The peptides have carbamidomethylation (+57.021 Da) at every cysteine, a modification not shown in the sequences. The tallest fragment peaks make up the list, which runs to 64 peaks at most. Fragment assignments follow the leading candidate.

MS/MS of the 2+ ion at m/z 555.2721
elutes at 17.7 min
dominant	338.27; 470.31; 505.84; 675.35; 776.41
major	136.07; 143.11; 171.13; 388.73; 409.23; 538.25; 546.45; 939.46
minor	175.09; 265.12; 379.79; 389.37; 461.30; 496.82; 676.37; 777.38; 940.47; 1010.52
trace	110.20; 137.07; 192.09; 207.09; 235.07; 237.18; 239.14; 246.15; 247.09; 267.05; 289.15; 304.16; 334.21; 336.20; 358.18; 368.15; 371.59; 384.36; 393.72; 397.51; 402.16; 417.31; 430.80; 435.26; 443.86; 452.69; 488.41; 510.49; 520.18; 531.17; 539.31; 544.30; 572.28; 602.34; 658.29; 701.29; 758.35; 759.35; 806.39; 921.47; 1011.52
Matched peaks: {"y1 +R": 175.09, "y2 +A": 246.15, "y3 +Y": 409.23, "y4 +E": 538.25, "y5 +H": 675.35, "y5++": 338.27, "y6 +T": 776.41, "y6++": 388.73, "y7 +Y": 939.46, "y7++": 470.31, "y8 +A": 1010.52, "y8++": 505.84, "b2 +VA": 171.13, "b3 +Y": 334.21, "b4 +T": 435.26, "b5 +H": 572.28, "b6 +E": 701.29, "y4-H2O": 520.18, "y5-NH3": 658.29, "y6-H2O": 758.35, "y6-NH3": 759.35, "y6-H2O++": 379.79, "y7-H2O": 921.47, "y7-H2O++": 461.30, "y8-H2O++": 496.82, "b4-H2O": 417.31, "a2": 143.11, "a5": 544.30, "prec-H2O++": 546.45, "Imm-H": 110.20, "Imm-Y": 136.07, "y4 M+1": 539.31, "y5 M+1": 676.37, "y6 M+1": 777.38, "y7 M+1": 940.47, "y8 M+1": 1011.52}
Plausible peptides:
1. VAYTHEYAR - confident
Mods: none; Elemental formula: C50H72N14O15; Monoisotopic mass: 1108.5302 Da; Precursor error: -0.5 ppm; Intensity explained: 88%; Bonds covered: 8 of 8; Protein match: TonB-dependent receptor (NS258_10910, A0A147J7Z4); Protein positions: 457-465; Measured neutral mass: 1108.530 Da; Order not fixed by the main ion series: none

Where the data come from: Species in the dataset: Rhizobium sp. Leaf68 and Sphingomonas sp. Leaf257. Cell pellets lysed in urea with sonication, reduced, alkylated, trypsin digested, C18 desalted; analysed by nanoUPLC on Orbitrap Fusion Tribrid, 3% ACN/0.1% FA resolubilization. Cleavage enzyme: trypsin. Instrument used: Orbitrap Fusion. Fragmentation used: HCD. Low-resolution MS/MS; allow 0.5 m/z on fragment masses.